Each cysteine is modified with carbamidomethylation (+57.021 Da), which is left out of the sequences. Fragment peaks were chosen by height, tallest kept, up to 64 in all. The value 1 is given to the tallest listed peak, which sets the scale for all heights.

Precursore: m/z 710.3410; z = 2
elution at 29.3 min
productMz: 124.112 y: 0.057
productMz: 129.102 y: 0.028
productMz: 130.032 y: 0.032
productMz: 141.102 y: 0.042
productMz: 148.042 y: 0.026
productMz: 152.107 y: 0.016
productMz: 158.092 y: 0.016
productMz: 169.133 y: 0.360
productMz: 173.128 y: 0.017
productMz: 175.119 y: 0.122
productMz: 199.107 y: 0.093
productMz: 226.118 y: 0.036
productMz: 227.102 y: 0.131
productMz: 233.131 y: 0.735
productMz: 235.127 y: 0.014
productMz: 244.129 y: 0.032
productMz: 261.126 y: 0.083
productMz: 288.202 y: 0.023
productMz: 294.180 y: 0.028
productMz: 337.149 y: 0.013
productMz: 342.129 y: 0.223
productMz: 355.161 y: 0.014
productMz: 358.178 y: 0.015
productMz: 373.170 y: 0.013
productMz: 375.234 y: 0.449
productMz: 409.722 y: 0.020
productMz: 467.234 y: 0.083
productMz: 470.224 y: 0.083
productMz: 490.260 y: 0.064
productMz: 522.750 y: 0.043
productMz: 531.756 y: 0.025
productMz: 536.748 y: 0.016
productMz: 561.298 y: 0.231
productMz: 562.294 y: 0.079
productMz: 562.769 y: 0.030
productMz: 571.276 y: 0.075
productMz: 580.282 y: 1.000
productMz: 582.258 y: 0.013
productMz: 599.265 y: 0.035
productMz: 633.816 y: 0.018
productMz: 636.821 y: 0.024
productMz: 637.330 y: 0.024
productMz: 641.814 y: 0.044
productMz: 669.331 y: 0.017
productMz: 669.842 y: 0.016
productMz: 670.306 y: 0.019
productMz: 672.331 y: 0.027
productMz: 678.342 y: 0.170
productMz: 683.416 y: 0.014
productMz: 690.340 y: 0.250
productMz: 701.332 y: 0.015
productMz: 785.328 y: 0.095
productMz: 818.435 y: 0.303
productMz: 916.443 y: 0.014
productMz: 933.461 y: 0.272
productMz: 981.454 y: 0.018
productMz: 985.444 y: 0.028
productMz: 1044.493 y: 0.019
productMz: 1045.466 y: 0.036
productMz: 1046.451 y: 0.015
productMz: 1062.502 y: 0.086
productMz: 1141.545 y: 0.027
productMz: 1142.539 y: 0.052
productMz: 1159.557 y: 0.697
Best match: M[+15.9949]LPEDKEADSLR
Match confidence: very high
Mods: oxidation on M1 | Formula: C58H98N16O23S | Precursor mass error: -2.6 ppm | Bonds covered: 11 of 11 | Organism: Homo sapiens | Order not shown by the fragments: none
Peak assignments: 158.092 y1-17; 175.119 y1; 199.107 internal PE-28; 227.102 internal PE; 233.131 a2; 244.129 internal DK; 261.126 b2; 288.202 y2; 294.180 b3-64; 342.129 internal PED; 355.161 internal EDK-18; 358.178 b3; 373.170 internal EDK; 375.234 y3; 409.722 y7(2+); 467.234 y8(2+); 470.224 internal PEDK; 490.260 y4; 522.750 y9-18(2+); 531.756 y9(2+); 561.298 y5; 571.276 y10-18(2+); 580.282 y10(2+); 599.265 internal PEDKE; 636.821 y11(2+); 670.306 internal PEDKEA; 672.331 y6-18; 678.342 prec-64(2+); 690.340 y6; 701.332 prec-18(2+); 818.435 y7; 916.443 y8-17; 933.461 y8; 981.454 b9-64; 1044.493 y9-18; 1062.502 y9; 1141.545 y10-18; 1142.539 y10-17; 1159.557 y10

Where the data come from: The biological material was derived from Homo sapiens. Fragmented using HCD.